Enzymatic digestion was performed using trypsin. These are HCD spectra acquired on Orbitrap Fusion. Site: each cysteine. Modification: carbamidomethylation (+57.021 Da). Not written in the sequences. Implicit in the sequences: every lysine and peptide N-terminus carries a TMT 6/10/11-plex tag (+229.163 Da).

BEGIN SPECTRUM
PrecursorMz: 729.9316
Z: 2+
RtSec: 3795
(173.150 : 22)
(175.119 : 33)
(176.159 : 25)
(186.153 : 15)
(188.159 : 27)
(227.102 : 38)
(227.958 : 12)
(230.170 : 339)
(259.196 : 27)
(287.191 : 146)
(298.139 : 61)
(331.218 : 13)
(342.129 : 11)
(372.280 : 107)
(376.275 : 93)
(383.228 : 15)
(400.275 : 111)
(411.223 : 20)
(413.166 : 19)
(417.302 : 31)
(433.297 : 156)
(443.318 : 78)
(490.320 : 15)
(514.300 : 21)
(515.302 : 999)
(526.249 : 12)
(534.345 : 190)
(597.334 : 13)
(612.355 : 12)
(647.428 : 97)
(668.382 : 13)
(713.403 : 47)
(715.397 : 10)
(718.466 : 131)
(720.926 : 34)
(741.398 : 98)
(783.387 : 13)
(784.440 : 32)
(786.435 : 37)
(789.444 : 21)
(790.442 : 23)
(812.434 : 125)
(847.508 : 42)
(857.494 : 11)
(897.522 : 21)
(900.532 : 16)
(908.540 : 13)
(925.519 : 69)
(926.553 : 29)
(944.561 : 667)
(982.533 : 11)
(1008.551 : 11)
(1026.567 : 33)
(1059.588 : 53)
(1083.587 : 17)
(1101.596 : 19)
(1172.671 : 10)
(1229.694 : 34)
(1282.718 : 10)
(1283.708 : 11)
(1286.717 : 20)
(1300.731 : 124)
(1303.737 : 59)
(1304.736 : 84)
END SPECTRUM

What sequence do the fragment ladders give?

Precursor: m/z 729.9316; charge: 2+; neutral mass: 1457.849 Da.

Take water plus a proton (19.018) as the start and read the y series from the C-terminus:
y1 376.275: +357.257 = K(+229.16)
y2 433.297: +57.022 = G
y3 534.345: +101.048 = T
y4 647.428: +113.083 = L/I
y5 718.466: +71.038 = A
y6 847.508: +129.042 = E
y7 944.561: +97.053 = P
y8 1059.588: +115.027 = D
y9 1172.671: +113.083 = L/I
Last y ion to MH+: 286.18 = G with the terminal +229.16

With a proton (1.007) as the starting point, the b ladder from the N-terminus reads:
b1 287.191: +286.184 = G with the terminal +229.16
b2 400.275: +113.084 = L/I
b3 515.302: +115.027 = D
b4 612.355: +97.053 = P
b5 741.398: +129.043 = E
b6 812.434: +71.036 = A
b7 925.519: +113.085 = L/I
b8 1026.567: +101.048 = T
b9 1083.587: +57.020 = G
Delta (MH+ - H2O - last b): 357.26 = K(+229.16)

GLDPEALTGK matches; calculated mass 1457.850 Da. Caveat: nothing in these steps tells L from I.

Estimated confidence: 0.99
Annotation: 227.10 (int. PE), 230.17 (whole tag), 259.20 (a1+), 287.19 (b1+), 298.14 (int. PEA), 342.13 (int. DPE), 372.28 (a2+), 376.28 (y1+), 400.28 (b2+), 411.22 (int. PEAL), 413.17 (int. DPEA), 433.30 (y2+), 515.30 (b3+), 534.35 (y3+), 612.36 (b4+), 647.43 (y4+), 713.40 (a5+), 718.47 (y5+), 720.93 (prec-H2O++), 741.40 (b5+), 784.44 (a6+), 812.43 (b6+), 847.51 (y6+), 897.52 (a7+), 925.52 (b7+), 926.55 (y7-H2O+), 944.56 (y7+), 1008.55 (b8-H2O+), 1026.57 (b8+), 1059.59 (y8+), 1083.59 (b9+), 1172.67 (y9+)